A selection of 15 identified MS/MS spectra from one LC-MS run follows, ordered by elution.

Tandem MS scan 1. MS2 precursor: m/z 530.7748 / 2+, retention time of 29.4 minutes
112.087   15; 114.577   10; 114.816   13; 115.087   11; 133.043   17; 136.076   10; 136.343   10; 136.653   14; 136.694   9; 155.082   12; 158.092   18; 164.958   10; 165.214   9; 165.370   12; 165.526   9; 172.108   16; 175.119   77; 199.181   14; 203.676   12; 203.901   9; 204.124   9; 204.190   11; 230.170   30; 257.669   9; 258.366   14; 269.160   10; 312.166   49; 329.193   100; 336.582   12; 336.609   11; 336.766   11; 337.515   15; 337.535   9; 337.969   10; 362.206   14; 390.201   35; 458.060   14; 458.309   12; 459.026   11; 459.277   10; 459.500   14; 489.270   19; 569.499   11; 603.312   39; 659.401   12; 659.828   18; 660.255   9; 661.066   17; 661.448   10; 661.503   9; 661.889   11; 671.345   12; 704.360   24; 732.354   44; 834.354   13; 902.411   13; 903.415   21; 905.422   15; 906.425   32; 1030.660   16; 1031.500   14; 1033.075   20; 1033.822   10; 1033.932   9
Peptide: (tmt)-C(cam)VNEPGR [strong]
Intensity explained: 44%
Stretches of unproven order: P5-G6
Labelled peaks: 112.087: Imm-R-NH3; 133.043: Imm-C(cam); 158.092: y1-NH3; 175.119: y1; 230.170: tag ion; 312.166: y3-NH3; 329.193: y3; 362.206: a1; 390.201: b1; 489.270: b2; 603.312: b3; 671.345: y6; 704.360: a4; 732.354: b4

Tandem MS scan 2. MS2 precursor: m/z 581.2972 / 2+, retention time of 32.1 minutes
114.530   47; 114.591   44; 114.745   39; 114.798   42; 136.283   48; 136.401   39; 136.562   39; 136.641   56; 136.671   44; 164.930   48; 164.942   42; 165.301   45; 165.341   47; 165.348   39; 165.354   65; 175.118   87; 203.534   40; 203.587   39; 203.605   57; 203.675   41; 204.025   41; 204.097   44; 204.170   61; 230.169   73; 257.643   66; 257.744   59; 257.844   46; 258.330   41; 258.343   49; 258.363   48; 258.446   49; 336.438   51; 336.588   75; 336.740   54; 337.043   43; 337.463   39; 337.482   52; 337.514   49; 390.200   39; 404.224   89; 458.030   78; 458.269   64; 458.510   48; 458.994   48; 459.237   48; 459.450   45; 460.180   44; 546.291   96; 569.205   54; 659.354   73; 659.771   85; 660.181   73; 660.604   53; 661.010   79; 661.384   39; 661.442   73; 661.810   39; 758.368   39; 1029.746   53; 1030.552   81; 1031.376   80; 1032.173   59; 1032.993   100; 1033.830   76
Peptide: (tmt)-C(cam)GVPDQTR [strong]
Intensity explained: 12%
Stretches of unproven order: G2-V3, P4-D5, Q6-T7
Labelled peaks: 175.118: y1; 230.169: tag ion; 390.200: b1; 404.224: y3; 546.291: b3; 758.368: b5

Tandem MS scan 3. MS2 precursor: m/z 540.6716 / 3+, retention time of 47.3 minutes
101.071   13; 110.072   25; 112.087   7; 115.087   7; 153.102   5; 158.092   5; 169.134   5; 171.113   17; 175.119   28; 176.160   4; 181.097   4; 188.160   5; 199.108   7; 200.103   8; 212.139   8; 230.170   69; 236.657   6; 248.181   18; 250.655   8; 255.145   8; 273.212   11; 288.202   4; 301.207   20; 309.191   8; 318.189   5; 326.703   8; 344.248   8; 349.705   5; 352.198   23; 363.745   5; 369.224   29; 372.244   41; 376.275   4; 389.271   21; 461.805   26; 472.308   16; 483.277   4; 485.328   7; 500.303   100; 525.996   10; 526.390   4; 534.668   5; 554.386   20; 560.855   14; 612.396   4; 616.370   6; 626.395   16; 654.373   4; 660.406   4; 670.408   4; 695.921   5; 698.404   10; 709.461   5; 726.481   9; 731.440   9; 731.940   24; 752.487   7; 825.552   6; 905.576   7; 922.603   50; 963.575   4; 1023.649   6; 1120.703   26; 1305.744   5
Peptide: (tmt)-AAQPTPVK(tmt)PPR [very strong]
Intensity explained: 75%
Stretches of unproven order: none
Labelled peaks: 101.071: Imm-Q; 112.087: Imm-R-NH3; 158.092: y1-NH3; 171.113: int(PT-CO); 175.119: y1; 181.097: int(PT-H2O); 199.108: int(PT); 200.103: int(AQ); 230.170: tag ion; 255.145: y2-NH3; 273.212: a1; 301.207: b1; 344.248: a2; 352.198: y3-NH3; 363.745: y4^2; 369.224: y3; 372.244: b2; 461.805: y6^2; 472.308: a3; 483.277: b3-NH3; 500.303: b3; 534.668: prec-H2O^3; 554.386: int(PVK(tmt)); 560.855: y8^2; 616.370: y9-NH3^2; 626.395: b8^2; 660.406: y10^2; 670.408: a5; 698.404: b5; 709.461: y4-NH3; 726.481: y4; 752.487: int(PTPVK(tmt)); 825.552: y5; 905.576: y6-NH3; 922.603: y6; 1023.649: y7; 1120.703: y8

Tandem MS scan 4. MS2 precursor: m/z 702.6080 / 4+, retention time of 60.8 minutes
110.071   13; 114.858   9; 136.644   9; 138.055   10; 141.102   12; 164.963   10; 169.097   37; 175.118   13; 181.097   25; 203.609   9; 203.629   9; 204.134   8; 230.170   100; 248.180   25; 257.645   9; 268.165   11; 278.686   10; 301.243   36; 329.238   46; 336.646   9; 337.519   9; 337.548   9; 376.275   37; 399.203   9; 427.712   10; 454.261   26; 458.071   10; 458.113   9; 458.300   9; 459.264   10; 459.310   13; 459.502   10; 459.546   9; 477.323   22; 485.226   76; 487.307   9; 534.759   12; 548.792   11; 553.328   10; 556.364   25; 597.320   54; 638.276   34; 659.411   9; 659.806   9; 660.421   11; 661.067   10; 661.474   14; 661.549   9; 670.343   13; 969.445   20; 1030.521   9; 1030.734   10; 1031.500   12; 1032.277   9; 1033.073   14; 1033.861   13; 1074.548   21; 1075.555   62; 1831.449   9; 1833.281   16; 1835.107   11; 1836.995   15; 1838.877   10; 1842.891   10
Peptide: (tmt)-SHVEDGDVAGSPAVPPAEQDPM(ox)K(tmt) [strong]
Intensity explained: 36%
Stretches of unproven order: S1-H2, E4-D5, A9-M22
Labelled peaks: 110.071: Imm-H; 230.170: tag ion; 268.165: b3-H2O^2; 376.275: y1; 399.203: b5^2; 427.712: b6^2; 454.261: b2; 459.310: y2-CH4SO; 485.226: b7^2; 534.759: b8^2; 553.328: b3; 556.364: y3-CH4SO; 638.276: int(PPAEQD); 670.343: y10-NH3^2; 969.445: b7

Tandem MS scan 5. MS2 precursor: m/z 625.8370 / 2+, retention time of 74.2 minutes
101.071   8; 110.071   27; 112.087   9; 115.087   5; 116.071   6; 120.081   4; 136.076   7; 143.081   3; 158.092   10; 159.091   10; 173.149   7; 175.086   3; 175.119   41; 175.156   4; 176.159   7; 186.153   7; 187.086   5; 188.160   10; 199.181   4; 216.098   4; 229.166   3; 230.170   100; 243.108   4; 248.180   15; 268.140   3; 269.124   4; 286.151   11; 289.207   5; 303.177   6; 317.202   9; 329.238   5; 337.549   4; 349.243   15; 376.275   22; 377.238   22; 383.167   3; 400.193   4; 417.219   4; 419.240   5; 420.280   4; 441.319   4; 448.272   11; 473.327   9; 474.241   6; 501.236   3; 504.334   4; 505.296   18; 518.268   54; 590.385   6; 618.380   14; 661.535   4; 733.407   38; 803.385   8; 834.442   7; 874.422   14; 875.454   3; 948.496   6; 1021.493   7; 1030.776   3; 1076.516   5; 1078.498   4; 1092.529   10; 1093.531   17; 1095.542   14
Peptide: (tmt)-FAGLDTNQR [very strong]
Intensity explained: 57%
Stretches of unproven order: none
Labelled peaks: 101.071: Imm-Q; 112.087: Imm-R-NH3; 120.081: Imm-F; 158.092: y1-NH3; 175.119: y1; 216.098: int(TN); 230.170: tag ion; 243.108: int(NQ); 286.151: y2-NH3; 303.177: y2; 349.243: a1; 377.238: b1; 400.193: y3-NH3; 417.219: y3; 420.280: a2; 448.272: b2; 501.236: y4-NH3; 505.296: b3; 518.268: y4; 590.385: a4; 618.380: b4; 733.407: b5; 948.496: b7

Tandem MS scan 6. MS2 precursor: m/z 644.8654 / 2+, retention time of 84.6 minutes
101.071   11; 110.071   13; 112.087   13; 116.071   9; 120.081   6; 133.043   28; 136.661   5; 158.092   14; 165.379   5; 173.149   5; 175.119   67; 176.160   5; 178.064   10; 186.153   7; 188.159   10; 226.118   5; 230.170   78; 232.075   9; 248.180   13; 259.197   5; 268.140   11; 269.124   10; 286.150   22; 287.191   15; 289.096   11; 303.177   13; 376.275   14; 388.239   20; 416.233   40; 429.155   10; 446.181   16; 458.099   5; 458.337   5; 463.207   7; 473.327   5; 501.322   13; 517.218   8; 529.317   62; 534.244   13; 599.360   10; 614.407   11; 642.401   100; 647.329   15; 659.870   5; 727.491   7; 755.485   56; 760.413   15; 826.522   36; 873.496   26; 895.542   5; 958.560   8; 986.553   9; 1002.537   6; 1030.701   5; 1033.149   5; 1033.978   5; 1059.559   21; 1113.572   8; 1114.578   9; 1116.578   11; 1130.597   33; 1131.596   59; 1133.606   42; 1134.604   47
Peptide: (tmt)-GELLLAC(cam)QR [very strong]
Intensity explained: 64%
Stretches of unproven order: none
Labelled peaks: 101.071: Imm-Q; 112.087: Imm-R-NH3; 133.043: Imm-C(cam); 158.092: y1-NH3; 175.119: y1; 230.170: tag ion; 232.075: int(AC(cam)); 259.197: a1; 286.150: y2-NH3; 287.191: b1; 289.096: int(C(cam)Q); 303.177: y2; 388.239: a2; 416.233: b2; 446.181: y3-NH3; 463.207: y3; 501.322: a3; 517.218: y4-NH3; 529.317: b3; 534.244: y4; 614.407: a4; 642.401: b4; 647.329: y5; 727.491: a5; 755.485: b5; 760.413: y6; 826.522: b6; 873.496: y7; 958.560: a7; 986.553: b7; 1002.537: y8

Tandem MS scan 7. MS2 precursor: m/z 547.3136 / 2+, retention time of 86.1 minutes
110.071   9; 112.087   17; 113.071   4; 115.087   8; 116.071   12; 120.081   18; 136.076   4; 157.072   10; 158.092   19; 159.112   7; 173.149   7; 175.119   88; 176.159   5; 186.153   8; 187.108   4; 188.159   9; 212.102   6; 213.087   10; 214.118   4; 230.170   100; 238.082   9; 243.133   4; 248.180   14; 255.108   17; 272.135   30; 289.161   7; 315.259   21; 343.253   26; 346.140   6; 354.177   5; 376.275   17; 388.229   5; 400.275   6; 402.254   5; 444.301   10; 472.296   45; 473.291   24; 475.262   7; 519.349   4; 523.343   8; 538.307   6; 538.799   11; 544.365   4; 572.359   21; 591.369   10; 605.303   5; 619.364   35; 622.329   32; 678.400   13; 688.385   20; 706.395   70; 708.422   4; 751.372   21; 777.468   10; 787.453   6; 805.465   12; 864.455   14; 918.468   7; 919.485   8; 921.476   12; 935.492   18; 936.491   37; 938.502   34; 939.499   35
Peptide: (tmt)-LEFSVNR [very strong]
Intensity explained: 62%
Stretches of unproven order: none
Labelled peaks: 112.087: Imm-R-NH3; 120.081: Imm-F; 158.092: y1-NH3; 159.112: int(SV-CO); 175.119: y1; 187.108: int(SV); 214.118: int(VN); 230.170: tag ion; 272.135: y2-NH3; 289.161: y2; 315.259: a1; 343.253: b1; 388.229: y3; 444.301: a2; 472.296: b2; 475.262: y4; 538.307: prec-H2O^2; 538.799: prec-NH3^2; 591.369: a3; 605.303: y5-NH3; 619.364: b3; 622.329: y5; 678.400: a4; 688.385: b4-H2O; 706.395: b4; 751.372: y6; 777.468: a5; 787.453: b5-H2O; 805.465: b5

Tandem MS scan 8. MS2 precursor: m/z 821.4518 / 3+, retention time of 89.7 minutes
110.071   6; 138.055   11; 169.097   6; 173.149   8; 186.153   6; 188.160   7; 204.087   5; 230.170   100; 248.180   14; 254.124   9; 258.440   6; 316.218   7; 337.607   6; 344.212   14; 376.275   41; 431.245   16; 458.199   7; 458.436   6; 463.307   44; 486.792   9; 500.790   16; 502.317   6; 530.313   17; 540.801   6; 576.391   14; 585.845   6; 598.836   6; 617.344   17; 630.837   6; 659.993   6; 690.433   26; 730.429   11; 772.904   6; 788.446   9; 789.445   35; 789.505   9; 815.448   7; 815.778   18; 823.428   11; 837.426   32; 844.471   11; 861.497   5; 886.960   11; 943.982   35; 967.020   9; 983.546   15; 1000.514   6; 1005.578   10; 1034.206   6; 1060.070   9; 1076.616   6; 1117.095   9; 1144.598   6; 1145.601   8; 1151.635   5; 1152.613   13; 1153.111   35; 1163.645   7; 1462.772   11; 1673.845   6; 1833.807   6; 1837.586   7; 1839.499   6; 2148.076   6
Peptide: (tmt)-NSVSINRPAMSASEVNISK(tmt) [very strong]
Intensity explained: 65%
Stretches of unproven order: P8-M10
Labelled peaks: 169.097: int(PA); 230.170: tag ion; 316.218: a1; 344.212: b1; 376.275: y1; 431.245: b2; 463.307: y2; 500.790: b7^2; 502.317: a3; 530.313: b3; 540.801: b8-NH3^2; 576.391: y3; 617.344: b4; 690.433: y4; 730.429: b5; 772.904: b13^2; 789.505: y5; 815.448: prec-H2O^3; 815.778: prec-NH3^3; 837.426: b14^2; 844.471: b6; 886.960: b15^2; 943.982: b16^2; 967.020: y16^2; 983.546: b7-NH3; 1005.578: y7; 1060.070: y18^2; 1076.616: y8; 1151.635: b9-NH3; 1163.645: y9; 1462.772: y12; 1673.845: b14

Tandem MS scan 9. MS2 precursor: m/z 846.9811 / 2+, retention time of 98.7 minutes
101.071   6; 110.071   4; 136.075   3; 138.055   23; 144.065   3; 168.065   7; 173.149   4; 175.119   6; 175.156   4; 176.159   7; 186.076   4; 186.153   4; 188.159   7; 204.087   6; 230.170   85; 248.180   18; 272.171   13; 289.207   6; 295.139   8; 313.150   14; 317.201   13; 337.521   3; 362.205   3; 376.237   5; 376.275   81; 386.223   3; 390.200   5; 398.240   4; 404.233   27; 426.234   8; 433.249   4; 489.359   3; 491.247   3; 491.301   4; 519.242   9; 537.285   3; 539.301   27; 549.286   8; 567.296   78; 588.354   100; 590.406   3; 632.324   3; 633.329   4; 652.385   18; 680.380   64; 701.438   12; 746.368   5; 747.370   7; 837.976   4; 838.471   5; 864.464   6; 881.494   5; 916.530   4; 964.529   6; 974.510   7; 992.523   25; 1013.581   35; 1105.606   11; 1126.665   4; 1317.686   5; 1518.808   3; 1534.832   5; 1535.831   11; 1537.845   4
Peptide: (tmt)-SSYLPSQIPDK(tmt) [very strong]
Intensity explained: 78%
Stretches of unproven order: none
Labelled peaks: 101.071: Imm-Q; 136.075: Imm-Y; 230.170: tag ion; 289.207: a1; 295.139: int(PSQ-H2O); 313.150: int(PSQ); 317.201: b1; 376.237: a2; 376.275: y1; 386.223: b2-H2O; 404.233: b2; 426.234: int(LPSQ); 491.301: y2; 539.301: a3; 549.286: b3-H2O; 567.296: b3; 588.354: y3; 652.385: a4; 680.380: b4; 701.438: y4; 837.976: prec-H2O^2; 838.471: prec-NH3^2; 864.464: b6; 916.530: y6; 964.529: a7; 974.510: b7-H2O; 992.523: b7; 1013.581: y7; 1105.606: b8; 1126.665: y8; 1317.686: b10

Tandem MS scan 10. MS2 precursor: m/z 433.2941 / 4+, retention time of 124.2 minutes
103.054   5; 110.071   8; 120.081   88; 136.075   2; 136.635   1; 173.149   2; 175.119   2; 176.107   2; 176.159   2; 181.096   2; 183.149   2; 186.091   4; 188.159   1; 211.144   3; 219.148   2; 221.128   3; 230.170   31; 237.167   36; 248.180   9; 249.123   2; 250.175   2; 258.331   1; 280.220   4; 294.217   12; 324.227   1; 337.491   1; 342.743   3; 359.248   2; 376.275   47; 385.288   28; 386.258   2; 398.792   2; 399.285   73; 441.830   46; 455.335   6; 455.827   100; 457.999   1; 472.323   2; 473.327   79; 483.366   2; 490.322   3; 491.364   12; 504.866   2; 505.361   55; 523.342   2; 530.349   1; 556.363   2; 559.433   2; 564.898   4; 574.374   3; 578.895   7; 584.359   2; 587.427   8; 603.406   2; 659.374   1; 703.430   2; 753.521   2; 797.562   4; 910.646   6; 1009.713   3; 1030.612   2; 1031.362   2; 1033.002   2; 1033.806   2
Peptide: (tmt)-K(tmt)PLIVFTPK(tmt) [very strong]
Intensity explained: 76%
Stretches of unproven order: none
Labelled peaks: 120.081: Imm-F; 183.149: int(PL-CO); 211.144: int(PL); 221.128: int(FT-CO); 230.170: tag ion; 237.167: y2^2; 249.123: int(FT); 294.217: b1^2; 324.227: int(PLI); 342.743: b2^2; 359.248: y1-NH3; 376.275: y1; 399.285: b3^2; 455.827: b4^2; 473.327: y2; 505.361: b5^2; 556.363: y3-H2O; 559.433: a1; 574.374: y3; 578.895: b6^2; 587.427: b1; 703.430: y4-H2O; 797.562: b3; 910.646: b4; 1009.713: b5

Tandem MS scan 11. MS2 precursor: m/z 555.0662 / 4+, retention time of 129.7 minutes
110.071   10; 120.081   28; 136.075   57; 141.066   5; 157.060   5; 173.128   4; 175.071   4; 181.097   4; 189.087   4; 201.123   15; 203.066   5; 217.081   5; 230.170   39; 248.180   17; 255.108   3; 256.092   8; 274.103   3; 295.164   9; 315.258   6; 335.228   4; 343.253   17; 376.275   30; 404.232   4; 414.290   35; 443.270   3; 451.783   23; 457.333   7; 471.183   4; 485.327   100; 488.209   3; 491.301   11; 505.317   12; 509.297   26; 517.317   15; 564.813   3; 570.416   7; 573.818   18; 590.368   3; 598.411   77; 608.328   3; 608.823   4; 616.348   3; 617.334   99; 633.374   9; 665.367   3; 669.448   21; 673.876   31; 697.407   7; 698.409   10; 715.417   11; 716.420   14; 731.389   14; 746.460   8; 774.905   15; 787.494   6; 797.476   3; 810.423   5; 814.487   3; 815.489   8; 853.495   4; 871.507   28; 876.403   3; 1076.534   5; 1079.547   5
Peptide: (tmt)-LAALASDISEDRLQEK(tmt) [very strong]
Intensity explained: 73%
Stretches of unproven order: none
Labelled peaks: 173.128: int(IS-CO); 175.071: int(SD-CO); 189.087: int(SE-CO); 201.123: int(IS); 203.066: int(SD); 217.081: int(SE); 230.170: tag ion; 256.092: int(ASD-H2O); 274.103: int(ASD); 315.258: a1; 343.253: b1; 376.275: y1; 414.290: b2; 443.270: y5-NH3^2; 451.783: y5^2; 457.333: a3; 485.327: b3; 488.209: int(SEDR); 505.317: y2; 509.297: y6^2; 564.813: y7-H2O^2; 570.416: a4; 573.818: y7^2; 598.411: b4; 608.328: y8-H2O^2; 608.823: y8-NH3^2; 616.348: y3-NH3; 617.334: y8^2; 633.374: y3; 665.367: y9-NH3^2; 669.448: b5; 673.876: y9^2; 731.389: y10^2; 746.460: y4; 774.905: y11^2; 810.423: y12^2; 853.495: b7-H2O; 871.507: b7

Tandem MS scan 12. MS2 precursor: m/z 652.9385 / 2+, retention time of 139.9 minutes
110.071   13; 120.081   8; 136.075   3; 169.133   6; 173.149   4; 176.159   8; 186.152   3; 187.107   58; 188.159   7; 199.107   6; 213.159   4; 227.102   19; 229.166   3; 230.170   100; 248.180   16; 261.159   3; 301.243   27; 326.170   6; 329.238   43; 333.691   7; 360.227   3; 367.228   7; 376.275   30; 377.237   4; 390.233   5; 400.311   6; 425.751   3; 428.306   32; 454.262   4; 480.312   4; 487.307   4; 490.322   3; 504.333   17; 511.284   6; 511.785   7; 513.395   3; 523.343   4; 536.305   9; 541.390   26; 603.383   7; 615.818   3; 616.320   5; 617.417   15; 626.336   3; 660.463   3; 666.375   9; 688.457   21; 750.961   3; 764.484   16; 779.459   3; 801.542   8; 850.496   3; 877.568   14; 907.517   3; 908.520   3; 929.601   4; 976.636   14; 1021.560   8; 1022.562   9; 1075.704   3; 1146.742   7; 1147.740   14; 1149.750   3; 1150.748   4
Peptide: (tmt)-VVLFLQK(tmt) [very strong]
Intensity explained: 57%
Stretches of unproven order: none
Labelled peaks: 120.081: Imm-F; 213.159: int(VL); 230.170: tag ion; 261.159: int(LF); 301.243: a1; 329.238: b1; 360.227: int(VLF); 376.275: y1; 400.311: a2; 428.306: b2; 480.312: y6-NH3^2; 487.307: y2-NH3; 504.333: y2; 513.395: a3; 541.390: b3; 617.417: y3; 660.463: a4; 688.457: b4; 764.484: y4; 801.542: b5; 877.568: y5; 929.601: b6; 976.636: y6

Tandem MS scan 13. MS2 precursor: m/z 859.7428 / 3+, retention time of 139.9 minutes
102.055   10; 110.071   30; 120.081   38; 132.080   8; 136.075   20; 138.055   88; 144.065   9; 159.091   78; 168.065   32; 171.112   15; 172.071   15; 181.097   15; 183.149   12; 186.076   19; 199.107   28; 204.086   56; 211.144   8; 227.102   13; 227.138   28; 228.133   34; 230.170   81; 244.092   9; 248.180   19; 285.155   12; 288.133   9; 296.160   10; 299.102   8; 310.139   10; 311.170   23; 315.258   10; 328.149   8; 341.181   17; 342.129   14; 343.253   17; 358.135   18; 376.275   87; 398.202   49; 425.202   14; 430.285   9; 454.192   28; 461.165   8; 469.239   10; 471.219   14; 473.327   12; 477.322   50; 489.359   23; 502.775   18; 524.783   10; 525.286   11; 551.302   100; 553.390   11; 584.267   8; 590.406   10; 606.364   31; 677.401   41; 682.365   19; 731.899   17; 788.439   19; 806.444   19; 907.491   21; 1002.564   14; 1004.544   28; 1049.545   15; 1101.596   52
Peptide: (ac)-ALNGADVDDFTWEPPTEAETK(tmt) [very strong]
Intensity explained: 63%
Stretches of unproven order: A1-L2, V7-E13
Labelled peaks: 102.055: Imm-E; 120.081: Imm-F; 159.091: Imm-W; 171.112: int(PT-CO); 172.071: int(NG); 181.097: int(PT-H2O); 199.107: int(PT); 227.102: int(EP); 227.138: b2; 228.133: int(LN); 230.170: tag ion; 244.092: int(GAD); 285.155: int(LNG); 288.133: int(TW); 296.160: int(PPT); 310.139: int(PTE-H2O); 328.149: int(PTE); 341.181: b3; 358.135: int(NGAD); 376.275: y1; 398.202: b4; 425.202: int(EPPT); 469.239: b5; 477.322: y2; 502.775: y7^2; 551.302: y8^2; 584.267: b6; 606.364: y3; 677.401: y4; 788.439: y5-H2O; 806.444: y5; 907.491: y6; 1004.544: y7; 1101.596: y8

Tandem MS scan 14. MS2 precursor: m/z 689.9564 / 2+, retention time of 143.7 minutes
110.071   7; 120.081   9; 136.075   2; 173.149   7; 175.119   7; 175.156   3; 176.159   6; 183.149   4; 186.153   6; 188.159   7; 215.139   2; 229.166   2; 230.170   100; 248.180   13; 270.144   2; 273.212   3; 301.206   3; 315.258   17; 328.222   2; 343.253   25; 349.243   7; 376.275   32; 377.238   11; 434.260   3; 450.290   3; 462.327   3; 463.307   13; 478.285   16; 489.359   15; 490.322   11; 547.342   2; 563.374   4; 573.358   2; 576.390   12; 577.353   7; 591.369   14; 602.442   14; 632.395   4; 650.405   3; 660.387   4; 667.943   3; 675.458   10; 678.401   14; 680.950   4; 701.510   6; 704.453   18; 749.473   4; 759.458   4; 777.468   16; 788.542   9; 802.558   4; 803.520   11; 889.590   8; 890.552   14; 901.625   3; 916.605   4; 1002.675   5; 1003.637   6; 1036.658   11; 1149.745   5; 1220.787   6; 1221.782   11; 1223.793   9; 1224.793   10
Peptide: (tmt)-LFSTVLLK(tmt) [very strong]
Intensity explained: 55%
Stretches of unproven order: none
Labelled peaks: 120.081: Imm-F; 230.170: tag ion; 315.258: a1; 343.253: b1; 376.275: y1; 462.327: a2; 489.359: y2; 490.322: b2; 577.353: b3; 602.442: y3; 650.405: a4; 660.387: b4-H2O; 678.401: b4; 680.950: prec-H2O^2; 701.510: y4; 749.473: a5; 759.458: b5-H2O; 777.468: b5; 802.558: y5; 889.590: y6; 890.552: b6; 1003.637: b7; 1036.658: y7

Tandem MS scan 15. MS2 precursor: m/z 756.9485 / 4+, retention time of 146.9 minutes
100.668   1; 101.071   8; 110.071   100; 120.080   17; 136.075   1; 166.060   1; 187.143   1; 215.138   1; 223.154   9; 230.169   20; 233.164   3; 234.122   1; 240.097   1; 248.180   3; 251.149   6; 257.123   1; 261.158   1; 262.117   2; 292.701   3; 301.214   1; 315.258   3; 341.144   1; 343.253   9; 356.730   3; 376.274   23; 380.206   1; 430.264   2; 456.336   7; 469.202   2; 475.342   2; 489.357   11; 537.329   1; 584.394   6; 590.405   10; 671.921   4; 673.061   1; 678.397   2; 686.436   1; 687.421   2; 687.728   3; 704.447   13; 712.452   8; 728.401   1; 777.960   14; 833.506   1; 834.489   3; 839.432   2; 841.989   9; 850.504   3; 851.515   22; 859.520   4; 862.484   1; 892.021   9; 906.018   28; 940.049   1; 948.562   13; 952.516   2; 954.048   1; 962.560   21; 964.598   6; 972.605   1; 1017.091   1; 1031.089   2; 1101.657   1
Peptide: (tmt)-LIQQFLTLRPDQQLHIFNTLK(tmt) [very strong]
Intensity explained: 87%
Stretches of unproven order: T7-R9, P10-D11
Labelled peaks: 101.071: Imm-Q; 110.071: Imm-H; 120.080: Imm-F; 187.143: int(LT-CO); 215.138: int(LT); 223.154: int(LH-CO); 230.169: tag ion; 233.164: int(FL-CO); 234.122: int(FN-CO); 251.149: int(LH); 257.123: int(QQ); 261.158: int(FL); 262.117: int(FN); 315.258: a1; 341.144: int(PDQ); 343.253: b1; 376.274: y1; 456.336: b2; 469.202: int(PDQQ); 489.357: y2; 584.394: b3; 590.405: y3; 671.921: b9^2; 686.436: y4-H2O; 687.421: y4-NH3; 687.728: b15^3; 704.447: y4; 712.452: b4; 777.960: b11^2; 833.506: y5-H2O; 834.489: y5-NH3; 841.989: b12^2; 851.515: y5; 859.520: b5; 906.018: b13^2; 954.048: b14-NH3^2; 962.560: b14^2; 964.598: y6; 972.605: b6; 1031.089: b15^2; 1101.657: y7

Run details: The sample was prepared from Mus musculus. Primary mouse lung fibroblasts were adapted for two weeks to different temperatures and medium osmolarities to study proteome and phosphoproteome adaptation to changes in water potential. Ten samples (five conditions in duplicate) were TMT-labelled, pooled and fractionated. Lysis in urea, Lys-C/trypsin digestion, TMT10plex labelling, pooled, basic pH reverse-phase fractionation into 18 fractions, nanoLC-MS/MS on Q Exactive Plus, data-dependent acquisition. Digestion was done with trypsin. Dissociation method: HCD.